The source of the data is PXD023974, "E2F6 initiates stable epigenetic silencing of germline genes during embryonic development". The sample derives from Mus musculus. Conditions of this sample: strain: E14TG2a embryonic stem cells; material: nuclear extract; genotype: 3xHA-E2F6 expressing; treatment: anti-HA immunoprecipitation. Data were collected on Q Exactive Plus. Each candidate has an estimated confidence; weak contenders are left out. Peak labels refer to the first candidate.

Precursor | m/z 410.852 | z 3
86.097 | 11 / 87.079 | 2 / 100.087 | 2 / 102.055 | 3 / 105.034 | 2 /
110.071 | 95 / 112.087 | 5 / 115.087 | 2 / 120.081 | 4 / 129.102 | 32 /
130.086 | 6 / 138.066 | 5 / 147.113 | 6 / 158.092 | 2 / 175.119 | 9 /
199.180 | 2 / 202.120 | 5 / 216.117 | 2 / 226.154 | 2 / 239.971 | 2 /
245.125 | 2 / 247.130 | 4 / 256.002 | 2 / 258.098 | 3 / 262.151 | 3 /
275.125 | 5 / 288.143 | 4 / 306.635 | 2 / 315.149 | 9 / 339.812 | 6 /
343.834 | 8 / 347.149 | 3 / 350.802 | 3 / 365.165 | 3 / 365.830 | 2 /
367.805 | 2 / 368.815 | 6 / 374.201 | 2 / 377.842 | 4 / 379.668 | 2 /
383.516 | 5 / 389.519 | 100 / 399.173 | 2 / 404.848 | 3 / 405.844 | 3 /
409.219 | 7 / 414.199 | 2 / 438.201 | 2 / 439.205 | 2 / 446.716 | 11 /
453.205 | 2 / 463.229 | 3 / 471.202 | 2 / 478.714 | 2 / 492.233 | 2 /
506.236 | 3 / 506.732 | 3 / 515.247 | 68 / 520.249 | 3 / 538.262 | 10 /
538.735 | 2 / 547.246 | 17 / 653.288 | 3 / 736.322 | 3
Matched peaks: 175.119 = y1 +R, 262.151 = y2 +S, 409.219 = y3 +F, 538.262 = y4 +E, 653.288 = y5 +D, 478.714 = y7(2+) +RM(+15.99), 547.246 = y8(2+) +H, 365.165 = y8(3+), 275.125 = b2 +HH, 138.066 = b2(2+), 216.117 = b3(2+) +R, 347.149 = b5(2+) +M(+15.99)D, 158.092 = y1-NH3, 245.125 = y2-NH3, 520.249 = y4-H2O, 736.322 = y6-CH4SO, 446.716 = y7-CH4SO(2+), 515.247 = y8-CH4SO(2+), 538.735 = y8-NH3(2+), 414.199 = b3-NH3, 247.130 = a2, 389.519 = precursor-CH4SO(3+), 404.848 = precursor-H2O(3+), 102.055 = imm. E, 110.071 = imm. H, 112.087 = imm. R-NH3, 120.081 = imm. F
Top candidate: HHRM(+15.99)DEFSR
P(correct): 99%
PTMs: oxidation on M4
Monoisotopic mass: 1229.5360 Da
Share of listed intensity explained: 71%
Precursor neutral mass: 1229.534 Da